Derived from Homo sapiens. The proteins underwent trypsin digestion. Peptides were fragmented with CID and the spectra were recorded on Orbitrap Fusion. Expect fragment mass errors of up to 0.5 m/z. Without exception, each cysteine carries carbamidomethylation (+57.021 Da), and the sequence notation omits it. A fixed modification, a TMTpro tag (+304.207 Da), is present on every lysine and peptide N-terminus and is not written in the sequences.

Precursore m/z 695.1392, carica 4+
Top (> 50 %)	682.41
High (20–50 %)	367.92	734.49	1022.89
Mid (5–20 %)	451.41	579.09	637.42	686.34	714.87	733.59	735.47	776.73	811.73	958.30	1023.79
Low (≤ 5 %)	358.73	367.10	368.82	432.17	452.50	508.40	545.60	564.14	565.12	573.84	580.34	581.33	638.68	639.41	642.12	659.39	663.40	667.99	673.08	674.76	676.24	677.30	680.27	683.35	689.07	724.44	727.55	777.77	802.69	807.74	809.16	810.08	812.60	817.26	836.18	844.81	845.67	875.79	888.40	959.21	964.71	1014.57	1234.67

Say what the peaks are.
367.92 → y4(2+)
451.41 → y1
452.50 → y1 isotope
545.60 → y7(2+)
579.09 → b5(2+)
637.42 → y3
682.41 → b14(3+)
714.87 → y11(2+) or b15(3+)
733.59 → b16(3+)
734.49 → y4
735.47 → y4 isotope
776.73 → b17(3+) or b2-H2O
811.73 → y13(2+)
958.30 → b13(2+)
1022.89 → b14(2+)

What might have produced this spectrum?
1) KGPQHPPPPSGPEEPGEK (confidence 0.99)

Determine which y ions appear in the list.
y1, y3, y4, y7 and y13.

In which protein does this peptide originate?
Protein diaphanous homolog 3 (DIAPH3, Q9NSV4), residues 39 to 56.

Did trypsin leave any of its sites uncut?
1 in total, after K1.